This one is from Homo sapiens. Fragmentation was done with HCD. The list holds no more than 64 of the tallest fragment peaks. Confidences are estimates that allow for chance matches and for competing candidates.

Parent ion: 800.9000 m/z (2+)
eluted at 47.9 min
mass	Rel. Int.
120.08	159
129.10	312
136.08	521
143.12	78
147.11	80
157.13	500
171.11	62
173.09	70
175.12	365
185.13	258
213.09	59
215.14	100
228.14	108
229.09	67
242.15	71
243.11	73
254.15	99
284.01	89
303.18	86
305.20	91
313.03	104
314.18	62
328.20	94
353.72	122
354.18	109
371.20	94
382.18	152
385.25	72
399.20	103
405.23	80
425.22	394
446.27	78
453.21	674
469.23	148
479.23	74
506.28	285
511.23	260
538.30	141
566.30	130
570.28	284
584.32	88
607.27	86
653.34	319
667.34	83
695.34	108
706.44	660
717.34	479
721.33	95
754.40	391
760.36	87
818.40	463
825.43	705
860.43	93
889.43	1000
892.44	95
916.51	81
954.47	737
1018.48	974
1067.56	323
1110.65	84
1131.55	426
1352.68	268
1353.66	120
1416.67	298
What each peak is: [(175.12, "y1"), (469.23, "y3"), (570.28, "y4"), (717.34, "y5"), (818.40, "y6"), (889.43, "y7"), (1018.48, "y8"), (1131.55, "y9"), (1416.67, "y13"), (185.13, "b2"), (242.15, "b3"), (405.23, "y3-CH4SO"), (506.28, "y4-CH4SO"), (653.34, "y5-CH4SO"), (754.40, "y6-CH4SO"), (825.43, "y7-CH4SO"), (954.47, "y8-CH4SO"), (1067.56, "y9-CH4SO"), (1352.68, "y13-CH4SO"), (453.21, "b6-NH3"), (566.30, "b7-NH3"), (695.34, "b8-NH3"), (157.13, "a2"), (143.12, "internal LG-CO"), (171.11, "internal LG"), (173.09, "internal AT"), (228.14, "internal NL"), (229.09, "internal GGN"), (120.08, "F immonium")]
Match: ALGGGNLEATFTFM[+15.9949]R (prob. 0.99)
Chemical formula: C70H109N19O22S
Protein match: Odorant-binding protein 2a (OBP2A, Q9NY56)
Protein's organism: Homo sapiens
Neutral mass: 1599.785 Da